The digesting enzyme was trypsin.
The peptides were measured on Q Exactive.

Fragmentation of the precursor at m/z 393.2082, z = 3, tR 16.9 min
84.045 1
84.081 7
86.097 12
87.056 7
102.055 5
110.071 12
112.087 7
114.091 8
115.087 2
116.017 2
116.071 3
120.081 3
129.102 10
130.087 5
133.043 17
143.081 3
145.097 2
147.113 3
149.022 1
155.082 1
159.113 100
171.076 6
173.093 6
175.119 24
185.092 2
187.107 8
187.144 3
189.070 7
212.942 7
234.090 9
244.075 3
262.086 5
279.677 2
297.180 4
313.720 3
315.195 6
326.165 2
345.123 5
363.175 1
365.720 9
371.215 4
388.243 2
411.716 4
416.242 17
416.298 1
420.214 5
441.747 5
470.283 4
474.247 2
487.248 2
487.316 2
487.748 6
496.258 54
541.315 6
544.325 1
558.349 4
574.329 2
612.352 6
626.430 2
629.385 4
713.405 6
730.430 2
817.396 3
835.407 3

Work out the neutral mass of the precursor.
1176.603 Da, which is the difference m/z − 1.00728 multiplied by 3.

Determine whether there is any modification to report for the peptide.
Yep: carbamidomethylation on C3.

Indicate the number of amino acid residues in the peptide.
The peptide has 11 residues.

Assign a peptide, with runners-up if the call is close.
SVC(cam)TTAAVGRR [99%]

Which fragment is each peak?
[(159.113, "a2"), (496.258, "y9++"), (175.119, "y1"), (133.043, "Imm-C(cam)"), (416.242, "y8++"), (365.720, "y7++"), (234.090, "int. C(cam)T-CO"), (187.107, "b2"), (112.087, "Imm-R-NH3"), (713.405, "y7-NH3"), (541.315, "y5-NH3"), (487.748, "y9-NH3++"), (315.195, "y6++"), (173.093, "int. TA"), (612.352, "y6-NH3"), (262.086, "int. C(cam)T"), (629.385, "y6"), (371.215, "y3-NH3"), (470.283, "y4-NH3"), (558.349, "y5"), (244.075, "int. C(cam)T-H2O"), (143.081, "int. AA"), (388.243, "y3"), (487.248, "y9-H2O++"), (730.430, "y7"), (145.097, "int. TA-CO"), (115.087, "int. AA-CO"), (487.316, "y4"), (279.677, "y5++"), (155.082, "int. TA-H2O")]

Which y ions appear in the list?
y1, y3, y4, y5, y6, y7, y8 and y9.

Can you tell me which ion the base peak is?
m/z 159.113 is assigned as a2, that is, the first 2 residues (SV), charge 1+, minus CO.

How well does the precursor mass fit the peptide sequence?
theoretical_mz=393.2084; error=-0.5 ppm.

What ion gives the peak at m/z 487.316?
The identity of the m/z 487.316 peak is y4: the last 4 residues (VGRR), charge 1+.